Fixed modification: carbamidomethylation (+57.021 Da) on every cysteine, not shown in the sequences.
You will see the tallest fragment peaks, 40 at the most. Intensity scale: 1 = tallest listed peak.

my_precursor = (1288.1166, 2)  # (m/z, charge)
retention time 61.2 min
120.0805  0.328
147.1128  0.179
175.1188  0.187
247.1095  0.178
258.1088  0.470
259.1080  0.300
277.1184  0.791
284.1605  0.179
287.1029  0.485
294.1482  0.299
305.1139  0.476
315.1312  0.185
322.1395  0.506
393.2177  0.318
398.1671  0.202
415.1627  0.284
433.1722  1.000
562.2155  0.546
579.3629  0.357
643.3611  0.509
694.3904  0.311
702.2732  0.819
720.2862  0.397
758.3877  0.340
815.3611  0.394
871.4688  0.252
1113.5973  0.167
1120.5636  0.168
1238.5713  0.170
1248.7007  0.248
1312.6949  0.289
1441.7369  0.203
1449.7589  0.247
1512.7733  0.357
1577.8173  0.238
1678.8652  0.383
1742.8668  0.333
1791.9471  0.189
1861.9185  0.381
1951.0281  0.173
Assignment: [Acetyl]-DFQEGTLTEAEAQELIDHIVM[Oxidation]K 0.90
PTMs: acetylation on the N-terminus and oxidation on M21; Formula: C111H175N27O41S; Mass error: +1.0 ppm; Bond coverage: 15 of 21; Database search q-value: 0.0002; Neutral mass: 2574.219 Da
Peak assignments:
y1: 147.1128
y2: 294.1482
y3: 393.2177
y5: 643.3611
y6: 758.3877
y7: 871.4688
y9: 1113.5973
y11: 1312.6949
y12: 1441.7369
y13: 1512.7733
y15: 1742.8668
b2: 305.1139
b3: 433.1722
b4: 562.2155
b6: 720.2862
y5-CH4SO: 579.3629
y6-CH4SO: 694.3904
y11-CH4SO: 1248.7007
y14-CH4SO: 1577.8173
y15-CH4SO: 1678.8652
y16-CH4SO: 1791.9471
b2-H2O: 287.1029
b3-H2O: 415.1627
b6-H2O: 702.2732
b7-H2O: 815.3611
a2: 277.1184
int. VM[Oxidation]: 247.1095
int. QE: 258.1088
int. QEG: 315.1312
F immonium: 120.0805

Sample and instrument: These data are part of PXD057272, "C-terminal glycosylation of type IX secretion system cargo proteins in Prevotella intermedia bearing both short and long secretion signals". Organism of origin: Prevotella intermedia ATCC 25611 = DSM 20706. The sample: strain: ATCC 25611; medium: brain-heart infusion and tryptic soy broth with hemin, vitamin K and cysteine; time: 24 h growth. Enzyme: trypsin. Recorded on Orbitrap Fusion Lumos.